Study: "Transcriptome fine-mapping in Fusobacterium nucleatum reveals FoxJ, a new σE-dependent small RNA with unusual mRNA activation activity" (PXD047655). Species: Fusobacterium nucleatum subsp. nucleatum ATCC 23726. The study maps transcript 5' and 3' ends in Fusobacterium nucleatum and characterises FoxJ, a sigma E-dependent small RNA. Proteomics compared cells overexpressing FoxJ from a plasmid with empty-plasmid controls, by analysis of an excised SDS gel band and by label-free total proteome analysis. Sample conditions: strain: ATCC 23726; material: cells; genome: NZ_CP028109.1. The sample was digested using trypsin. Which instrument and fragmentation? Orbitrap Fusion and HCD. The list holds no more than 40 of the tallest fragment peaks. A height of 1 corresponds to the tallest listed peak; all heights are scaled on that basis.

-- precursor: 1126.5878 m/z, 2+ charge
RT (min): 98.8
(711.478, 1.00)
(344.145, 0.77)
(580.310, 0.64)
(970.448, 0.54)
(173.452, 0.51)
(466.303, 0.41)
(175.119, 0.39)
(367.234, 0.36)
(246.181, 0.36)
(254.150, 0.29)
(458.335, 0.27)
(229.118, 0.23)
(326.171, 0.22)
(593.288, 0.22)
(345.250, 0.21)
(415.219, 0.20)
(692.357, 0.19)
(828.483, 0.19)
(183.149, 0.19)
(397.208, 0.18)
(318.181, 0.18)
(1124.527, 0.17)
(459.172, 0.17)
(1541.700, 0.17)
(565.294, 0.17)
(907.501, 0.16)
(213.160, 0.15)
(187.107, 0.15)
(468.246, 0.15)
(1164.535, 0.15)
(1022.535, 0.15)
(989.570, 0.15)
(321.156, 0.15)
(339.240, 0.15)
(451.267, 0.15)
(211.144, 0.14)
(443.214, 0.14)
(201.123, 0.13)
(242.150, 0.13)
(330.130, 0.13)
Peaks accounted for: 246.181 (y2); 345.250 (y3); 458.335 (y4); 711.478 (y7); 989.570 (y9); 229.118 (b2); 344.145 (b3); 443.214 (b4); 1164.535 (b10); 1541.700 (b13); 201.123 (a2); 415.219 (a4); 254.150 (int PGV); 326.171 (int VEP); 330.130 (int DDV); 367.234 (int PGVL); 459.172 (int DDVE); 466.303 (int PGVLV); 593.288 (int PIMNH); 692.357 (int PIMNHV)
Proposed sequence: IDDVEPIMNHVYDPGVLVVK
ID confidence: probable, 90%
Runners-up: none
Mods: none | Chemical formula: C102H162N24O31S | Monoisotopic mass: 2251.1559 Da | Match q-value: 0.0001 | Source protein: Recombinase RecA (HMPREF0397_1072, D5RCY7) | Precursor neutral mass: 2251.161 Da | Order taken from the database: I1-D2, E5-H10, Y12-D13, P14-V16, V19-K20